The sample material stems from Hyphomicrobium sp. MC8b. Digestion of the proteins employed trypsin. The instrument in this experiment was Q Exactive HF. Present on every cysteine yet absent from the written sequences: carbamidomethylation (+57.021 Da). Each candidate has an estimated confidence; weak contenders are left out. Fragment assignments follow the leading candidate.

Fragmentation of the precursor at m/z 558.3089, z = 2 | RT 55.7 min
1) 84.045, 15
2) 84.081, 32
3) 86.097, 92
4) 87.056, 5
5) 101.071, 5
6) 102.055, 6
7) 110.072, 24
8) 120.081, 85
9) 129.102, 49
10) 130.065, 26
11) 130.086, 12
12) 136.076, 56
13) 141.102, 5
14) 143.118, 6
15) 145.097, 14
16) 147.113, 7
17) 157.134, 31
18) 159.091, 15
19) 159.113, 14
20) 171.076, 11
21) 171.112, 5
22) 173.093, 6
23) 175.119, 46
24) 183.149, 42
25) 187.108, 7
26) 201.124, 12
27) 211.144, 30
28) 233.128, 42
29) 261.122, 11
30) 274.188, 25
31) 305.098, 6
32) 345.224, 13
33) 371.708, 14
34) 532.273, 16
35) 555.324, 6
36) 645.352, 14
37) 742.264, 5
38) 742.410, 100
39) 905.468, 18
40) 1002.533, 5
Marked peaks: immonium E-H2O = 84.045; immonium L/I = 86.097; immonium E = 102.055; immonium Y = 136.076; y1 = 175.119; a2 = 183.149; b2 = 211.144; PY-CO internal = 233.128; PY internal = 261.122; y2 = 274.188; y6++ = 371.708; y4 = 532.273; y5 = 645.352; y6 = 742.410; y7 = 905.468; y8 = 1002.533
Proposed sequence: LPYPIEEVR
Match probability: 0.99
Theoretical neutral mass: 1114.6023 Da
Bonds covered: 7 of 8
Observed mass: 1114.603 Da
Residues whose order the peaks leave open: none